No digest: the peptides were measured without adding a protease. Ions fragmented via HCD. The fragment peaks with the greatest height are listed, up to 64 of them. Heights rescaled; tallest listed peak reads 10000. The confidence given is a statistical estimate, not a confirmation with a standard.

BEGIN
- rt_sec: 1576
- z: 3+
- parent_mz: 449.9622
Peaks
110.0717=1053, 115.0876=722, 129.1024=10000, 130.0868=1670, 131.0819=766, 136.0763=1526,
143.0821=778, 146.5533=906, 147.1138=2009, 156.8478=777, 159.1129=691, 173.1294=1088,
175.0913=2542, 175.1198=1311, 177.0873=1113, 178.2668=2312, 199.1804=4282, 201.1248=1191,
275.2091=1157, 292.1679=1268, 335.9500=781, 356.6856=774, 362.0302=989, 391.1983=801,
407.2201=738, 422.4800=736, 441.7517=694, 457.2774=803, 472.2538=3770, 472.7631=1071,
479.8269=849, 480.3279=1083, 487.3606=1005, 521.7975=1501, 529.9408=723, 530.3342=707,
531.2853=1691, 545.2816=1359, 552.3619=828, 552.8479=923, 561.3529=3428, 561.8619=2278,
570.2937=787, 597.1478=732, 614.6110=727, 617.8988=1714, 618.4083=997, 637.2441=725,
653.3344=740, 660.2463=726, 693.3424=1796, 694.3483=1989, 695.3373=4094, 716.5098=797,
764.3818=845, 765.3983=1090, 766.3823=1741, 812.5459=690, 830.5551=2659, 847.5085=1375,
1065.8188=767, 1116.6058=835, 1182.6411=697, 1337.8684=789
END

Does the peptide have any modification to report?
No, none to report.

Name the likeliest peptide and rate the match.
LIYKNTKLVKK
Confidence: 99%
Other possibilities: nothing close

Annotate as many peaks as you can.
129.1024 (y1-H2O), 199.1804 (a2), 561.3529 (y9++), 830.5551 (y7), 147.1138 (y1), 617.8988 (y10++), 130.0868 (y1-NH3), 136.0763 (Imm-Y), 275.2091 (y2), 487.3606 (y4), 552.8479 (y9-NH3++), 479.8269 (y8++), 552.3619 (y9-H2O++), 457.2774 (internal-NTKL), 716.5098 (y6), 812.5459 (y7-H2O)

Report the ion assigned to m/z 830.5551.
Ion: y7. m/z: 830.5551. Corresponds to the last 7 residues (NTKLVKK), charge 1+.

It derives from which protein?
Small conductance calcium-activated potassium channel protein 2 (KCNN2, Q9H2S1), residues 432 to 442.

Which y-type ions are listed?
y1, y2, y4, y6, y7, y8, y9 and y10.

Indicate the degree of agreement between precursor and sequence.
Since the calculated m/z is 449.9623, the error works out to -0.1 ppm.